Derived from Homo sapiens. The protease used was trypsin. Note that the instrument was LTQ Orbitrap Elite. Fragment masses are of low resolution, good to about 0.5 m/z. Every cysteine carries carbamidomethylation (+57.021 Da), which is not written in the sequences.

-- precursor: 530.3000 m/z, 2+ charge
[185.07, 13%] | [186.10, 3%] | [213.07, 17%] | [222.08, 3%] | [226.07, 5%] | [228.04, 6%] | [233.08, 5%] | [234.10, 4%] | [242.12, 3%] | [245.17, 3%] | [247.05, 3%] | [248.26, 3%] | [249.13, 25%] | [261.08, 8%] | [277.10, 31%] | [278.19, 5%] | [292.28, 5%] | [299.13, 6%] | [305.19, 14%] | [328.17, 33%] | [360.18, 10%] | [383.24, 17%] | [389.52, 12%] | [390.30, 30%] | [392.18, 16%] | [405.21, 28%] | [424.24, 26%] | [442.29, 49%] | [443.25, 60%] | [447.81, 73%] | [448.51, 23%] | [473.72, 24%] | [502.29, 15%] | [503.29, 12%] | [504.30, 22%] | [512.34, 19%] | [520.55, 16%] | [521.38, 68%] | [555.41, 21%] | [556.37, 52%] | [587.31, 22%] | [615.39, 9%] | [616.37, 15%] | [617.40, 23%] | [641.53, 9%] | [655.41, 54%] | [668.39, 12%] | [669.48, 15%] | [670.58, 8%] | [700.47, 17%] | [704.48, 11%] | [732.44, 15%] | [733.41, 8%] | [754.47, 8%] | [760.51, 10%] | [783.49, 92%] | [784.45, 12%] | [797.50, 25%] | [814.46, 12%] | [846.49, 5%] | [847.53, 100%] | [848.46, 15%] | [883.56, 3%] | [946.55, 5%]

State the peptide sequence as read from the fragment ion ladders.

The precursor's neutral mass is 1058.585 Da, given m/z 530.3000 and charge 2+.

The y series is read from the C-terminus and starts from water plus a proton (19.018):
y ion 328.17: +309.15 = a gap, left open
y ion 443.25: +115.08 = D
y ion 556.37: +113.12 = L/I
y ion 655.41: +99.04 = V
y ion 783.49: +128.08 = K/Q
y ion 946.55: +163.06 = Y
The gap from the last y ion to the whole peptide (MH+) is 113.04, which corresponds to L/I

Start at 1.007 (a proton) and follow the b series from the N-terminus:
b2 277.10: +276.09 = a gap, perhaps E + F, or E + M(+15.99), or L/I + Y
b3 405.21: +128.11 = K/Q
b4 504.30: +99.09 = V
b5 617.40: +113.10 = L/I
b6 732.44: +115.04 = D
Step from the final b ion to the whole peptide (MH+ - H2O): 309.14 = a gap, left open

Together the steps give LY(K/Q)VLD[309.15], with each open stretch written as its mass. L = Leu or Ile.

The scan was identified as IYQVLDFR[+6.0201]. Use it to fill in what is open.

The gap of 309.15 is FR[+6.0201], calculated 309.190.
Calculated mass 1058.586 Da; observed 1058.585 Da.

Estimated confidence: 99%
Peaks accounted for:
* 783.49 = y6
* 521.38 = precursor-H2O++
* 443.25 = y3
* 655.41 = y5
* 556.37 = y4
* 328.17 = y2
* 277.10 = b2
* 405.21 = b3
* 249.13 = a2
* 617.40 = b5
* 504.30 = b4
* 732.44 = b6
* 784.45 = y6 isotope
* 733.41 = b6 isotope
* 946.55 = y7